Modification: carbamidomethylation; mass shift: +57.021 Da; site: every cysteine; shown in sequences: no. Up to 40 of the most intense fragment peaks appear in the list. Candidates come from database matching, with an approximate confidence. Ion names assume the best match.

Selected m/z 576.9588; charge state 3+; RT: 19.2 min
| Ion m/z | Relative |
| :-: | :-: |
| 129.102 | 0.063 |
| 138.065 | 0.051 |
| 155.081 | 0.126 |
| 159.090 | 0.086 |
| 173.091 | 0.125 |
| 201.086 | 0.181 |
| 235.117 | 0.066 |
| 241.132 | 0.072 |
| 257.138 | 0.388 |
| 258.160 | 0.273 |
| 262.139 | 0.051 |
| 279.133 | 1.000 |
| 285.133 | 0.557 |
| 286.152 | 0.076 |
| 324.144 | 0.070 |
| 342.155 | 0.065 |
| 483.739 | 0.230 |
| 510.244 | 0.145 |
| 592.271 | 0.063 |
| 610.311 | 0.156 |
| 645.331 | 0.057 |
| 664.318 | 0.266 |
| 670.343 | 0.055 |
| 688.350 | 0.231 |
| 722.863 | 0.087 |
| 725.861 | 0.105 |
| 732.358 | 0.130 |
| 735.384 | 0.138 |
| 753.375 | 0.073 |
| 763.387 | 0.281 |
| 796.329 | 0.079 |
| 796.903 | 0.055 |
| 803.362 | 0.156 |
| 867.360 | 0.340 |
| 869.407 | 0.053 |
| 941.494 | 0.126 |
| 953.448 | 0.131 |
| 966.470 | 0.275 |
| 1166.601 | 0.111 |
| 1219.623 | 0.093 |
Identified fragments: y2 +PY 279.133, y5 +HTK 645.331, y6 +S 732.358, y7 +H 869.407, y8 +P 966.470, y8^2 483.739, y11 +PGV 1219.623, y11^2 610.311, y14^2 +GPA 722.863, b2 +HF 285.133, b3 +G 342.155, b5 +PA 510.244, b7 +PG 664.318, b8 +V 763.387, b14^2 725.861, b3-H2O 324.144, a2 257.138, a8 735.384, GP internal 155.081, PH internal 235.117, PHSHTK internal 688.350
What it could be: {"HFGPAPGVPHSHTKPY": "confident, 99%"}
Molecular formula: C81H113N23O20
Calculated monoisotopic mass: 1727.8532 Da
Explained intensity: 68%
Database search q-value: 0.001
Protein's organism: Caenorhabditis elegans
Neutral mass: 1727.855 Da
Cleavage: one end was not made by the enzyme

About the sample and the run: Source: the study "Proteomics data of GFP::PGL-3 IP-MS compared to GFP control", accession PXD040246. Organism(s): Caenorhabditis elegans. The sample: material: embryos; treatment: heat stress (26 °C); extract: GFP-Trap immunoprecipitation. The proteins had been digested by trypsin. Which instrument and fragmentation? Orbitrap Exploris 480 and HCD.